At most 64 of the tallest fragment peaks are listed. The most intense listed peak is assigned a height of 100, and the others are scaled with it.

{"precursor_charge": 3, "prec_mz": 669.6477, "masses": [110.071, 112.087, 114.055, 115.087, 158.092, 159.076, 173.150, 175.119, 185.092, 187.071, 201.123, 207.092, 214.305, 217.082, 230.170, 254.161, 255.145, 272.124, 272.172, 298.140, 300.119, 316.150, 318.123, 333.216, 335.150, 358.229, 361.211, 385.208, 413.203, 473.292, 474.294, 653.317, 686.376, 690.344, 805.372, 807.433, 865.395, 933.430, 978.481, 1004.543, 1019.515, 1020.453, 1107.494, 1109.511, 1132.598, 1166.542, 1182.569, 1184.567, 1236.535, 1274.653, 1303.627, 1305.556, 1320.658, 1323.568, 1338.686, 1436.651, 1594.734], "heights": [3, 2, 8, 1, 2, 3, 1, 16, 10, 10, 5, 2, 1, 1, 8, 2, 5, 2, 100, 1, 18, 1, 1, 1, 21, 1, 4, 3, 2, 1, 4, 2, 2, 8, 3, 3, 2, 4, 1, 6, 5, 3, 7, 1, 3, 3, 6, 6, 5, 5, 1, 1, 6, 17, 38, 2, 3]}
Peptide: (ac)-AADISESSGADC(cam)K(tmt)GDPR (prob. 0.90)
PTMs: acetylation on the N-terminus, carbamidomethylation on C12 and a TMT 6/10/11-plex tag on K13
Molecular formula: C77[13C]4H132N23[15N]O33S
Precursor mass error: -0.1 ppm
Explained intensity: 55%
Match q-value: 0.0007
Source protein: Density-regulated protein (DENR, O43583)
Position in protein: 2-18
Observed mass: 2005.921 Da
Explained peaks:
imm. R-NH3 112.087
b1 114.055
y1-NH3 158.092
internal AD-CO 159.076
y1 175.119
b2 185.092
internal AD 187.071
internal IS 201.123
internal SE 217.082
tag ion 230.170
y2-H2O 254.161
y2-NH3 255.145
a3 272.124
y2 272.172
internal DIS-H2O 298.140
b3 300.119
internal DIS 316.150
a4 385.208
b4 413.203
internal DC(cam)K(tmt)G 690.344
y13 1594.734

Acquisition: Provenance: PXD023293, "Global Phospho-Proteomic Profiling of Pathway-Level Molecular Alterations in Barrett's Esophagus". The sample is from Homo sapiens. Protease for the digest: trypsin. MS used: Q Exactive HF-X. Fragment m/z values are singly charged equivalents where a charge could be assigned, and as recorded otherwise.